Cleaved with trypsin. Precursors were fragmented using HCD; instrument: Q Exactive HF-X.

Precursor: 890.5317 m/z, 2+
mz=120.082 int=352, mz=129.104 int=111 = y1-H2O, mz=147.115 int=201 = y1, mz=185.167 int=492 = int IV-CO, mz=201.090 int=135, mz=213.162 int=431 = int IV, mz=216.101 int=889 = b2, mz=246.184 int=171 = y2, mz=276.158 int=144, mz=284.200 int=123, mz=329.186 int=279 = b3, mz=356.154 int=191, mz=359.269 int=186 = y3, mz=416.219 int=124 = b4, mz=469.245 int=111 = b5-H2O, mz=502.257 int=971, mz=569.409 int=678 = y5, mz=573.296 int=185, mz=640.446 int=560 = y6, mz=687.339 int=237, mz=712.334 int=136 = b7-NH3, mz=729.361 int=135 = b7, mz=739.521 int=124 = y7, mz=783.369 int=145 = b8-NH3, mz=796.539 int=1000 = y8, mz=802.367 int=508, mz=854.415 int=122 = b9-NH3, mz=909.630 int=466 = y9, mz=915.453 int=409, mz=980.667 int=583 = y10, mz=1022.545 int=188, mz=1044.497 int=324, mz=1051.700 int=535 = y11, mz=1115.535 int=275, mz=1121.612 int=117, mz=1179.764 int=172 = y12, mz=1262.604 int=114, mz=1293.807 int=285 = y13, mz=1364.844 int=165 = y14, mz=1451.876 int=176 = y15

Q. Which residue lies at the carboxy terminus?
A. That is lysine (K).

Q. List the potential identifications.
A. TNLSANQAAIGVAPIIVK
Probability: 99%

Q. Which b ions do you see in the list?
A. b2, b3, b4 and b7.

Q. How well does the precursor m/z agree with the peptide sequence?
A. That is an error of +13.1 ppm, since the calculated m/z is 890.5200.

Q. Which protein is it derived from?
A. Putative hemin transport system permease protein HrtB (KII88_06095, A0AB35FZY4, Leuconostoc gelidum), residues 78 to 95.

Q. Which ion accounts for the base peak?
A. The peak at m/z 796.539 comes from y8, that is, the last 8 residues (GVAPIIVK), charge 1+.